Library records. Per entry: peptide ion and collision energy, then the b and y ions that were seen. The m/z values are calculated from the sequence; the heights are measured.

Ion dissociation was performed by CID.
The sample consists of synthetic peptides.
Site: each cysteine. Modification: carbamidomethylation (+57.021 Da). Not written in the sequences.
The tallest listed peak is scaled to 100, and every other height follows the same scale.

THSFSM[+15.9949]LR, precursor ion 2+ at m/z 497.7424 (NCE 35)
175.12 3 y1
237.11 1 b4(2+)
239.11 47 b2
288.20 1 y2
326.15 8 b3
335.17 1 y5(2+)
354.14 1 b6(2+)
410.69 4 b7(2+)
435.24 2 y3
447.22 15 y7(2+)
473.21 4 b4
522.27 7 y4
560.25 1 b5
669.34 24 y5
707.28 1 b6
756.37 100 y6
820.37 3 b7
893.43 1 y7

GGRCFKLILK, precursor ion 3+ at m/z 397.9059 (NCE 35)
115.05 1 b2
136.08 1 b3(2+)
147.11 14 y1
187.14 1 y3(2+)
216.09 1 b4(2+)
243.69 3 y4(2+)
260.20 12 y2
271.15 3 b3
289.63 1 b5(2+)
307.73 2 y5(2+)
353.68 17 b6(2+)
373.28 14 y3
381.27 2 y6(2+)
410.22 52 b7(2+)
431.18 4 b4
461.28 5 y7(2+)
466.76 100 b8(2+)
486.36 30 y4
523.30 59 b9(2+)
539.33 1 y8(2+)
567.84 1 y9(2+)
578.25 32 b5
614.46 3 y5
706.35 13 b6
761.53 1 y6
819.43 11 b7
921.56 1 y7
932.51 3 b8

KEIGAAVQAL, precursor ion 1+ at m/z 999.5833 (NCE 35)
331.20 1 y3
371.23 4 b3
428.25 4 b4
430.27 1 y4
499.29 13 b5
501.30 1 y5
570.32 32 b6
572.34 1 y6
629.36 4 y7
669.39 74 b7
742.45 10 y8
797.45 69 b8
868.49 100 b9
871.49 4 y9

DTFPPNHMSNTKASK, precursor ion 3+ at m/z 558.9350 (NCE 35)
217.08 4 b2
217.14 4 y4(2+)
234.14 1 y2
305.18 1 y3
364.15 3 b3
368.20 1 y7(2+)
433.72 1 y8(2+)
461.20 1 b4
514.22 2 b9(2+)
534.32 1 y5
571.24 1 b10(2+)
607.80 6 y11(2+)
621.76 1 b11(2+)
648.37 1 y6
656.33 100 y12(2+)
672.30 1 b6
685.81 1 b12(2+)
721.33 3 b13(2+)
729.86 41 y13(2+)
764.85 3 b14(2+)
780.39 1 y14(2+)
809.36 1 b7
866.44 1 y8
940.40 1 b8
1003.50 1 y9
1214.59 1 y11

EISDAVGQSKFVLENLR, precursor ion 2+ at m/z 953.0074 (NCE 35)
288.20 1 y2
330.17 1 b3
402.25 11 y3
445.19 1 b4
508.26 1 b10(2+)
509.81 1 y8(2+)
516.23 5 b5
531.29 13 y4
553.32 2 y9(2+)
581.79 1 b11(2+)
615.30 5 b6
617.35 1 y10(2+)
631.32 1 b12(2+)
644.37 33 y5
645.86 18 y11(2+)
672.32 2 b7
687.87 1 b13(2+)
743.44 27 y6
752.39 1 b14(2+)
800.38 4 b8
809.41 1 b15(2+)
865.95 1 b16(2+)
887.41 3 b9
890.51 51 y7
1015.51 2 b10
1018.60 22 y8
1105.64 49 y9
1162.57 7 b11
1233.69 17 y10
1261.64 12 b12
1290.72 100 y11
1374.73 5 b13
1389.78 18 y12
1460.82 4 y13
1503.77 5 b14
1575.85 2 y14
1617.81 1 b15
1662.88 3 y15
1730.90 3 b16

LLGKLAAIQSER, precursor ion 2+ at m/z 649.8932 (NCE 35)
227.18 3 b2
284.20 2 b3
298.71 1 b6(2+)
304.16 1 y2
334.23 1 b7(2+)
352.19 1 y6(2+)
387.71 1 y7(2+)
391.19 8 y3
412.29 13 b4
444.25 1 y8(2+)
454.80 1 b9(2+)
498.32 1 b10(2+)
508.30 14 y9(2+)
519.25 19 y4
525.38 27 b5
536.81 49 y10(2+)
593.35 8 y11(2+)
596.41 17 b6
632.34 42 y5
667.45 10 b7
703.37 45 y6
774.41 100 y7
780.53 10 b8
887.49 84 y8
908.59 4 b9
995.62 1 b10
1015.59 2 y9
1072.61 16 y10
1124.67 3 b11
1185.69 1 y11

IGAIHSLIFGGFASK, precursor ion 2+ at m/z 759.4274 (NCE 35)
234.14 3 y2
242.15 10 b3
305.18 4 y3
355.23 4 b4
357.18 2 y7(2+)
403.25 1 b8(2+)
452.25 6 y4
470.27 2 y9(2+)
492.29 28 b5
505.30 2 b10(2+)
509.27 9 y5
566.29 27 y6
579.32 18 b6
582.31 66 y11(2+)
607.34 3 b12(2+)
638.86 17 y12(2+)
642.86 3 b13(2+)
674.37 50 y13(2+)
686.37 5 b14(2+)
692.41 31 b7
702.89 32 y14(2+)
713.36 56 y7
805.49 29 b8
826.45 88 y8
939.53 42 y9
952.56 17 b9
1009.58 10 b10
1026.56 100 y10
1066.60 5 b11
1163.62 64 y11
1213.67 9 b12
1276.70 5 y12
1284.71 14 b13
1347.74 1 y13
1371.74 6 b14
1404.76 1 y14

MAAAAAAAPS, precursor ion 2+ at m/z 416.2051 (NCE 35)
203.08 99 b2
203.10 99 y2
274.12 27 b3
274.14 27 y3
345.16 16 b4
345.18 16 y4
416.20 1 b5
416.21 1 y5
487.23 23 b6
487.25 23 y6
558.27 42 b7
558.29 42 y7
629.31 100 b8
629.33 100 y8
700.36 1 y9
726.36 1 b9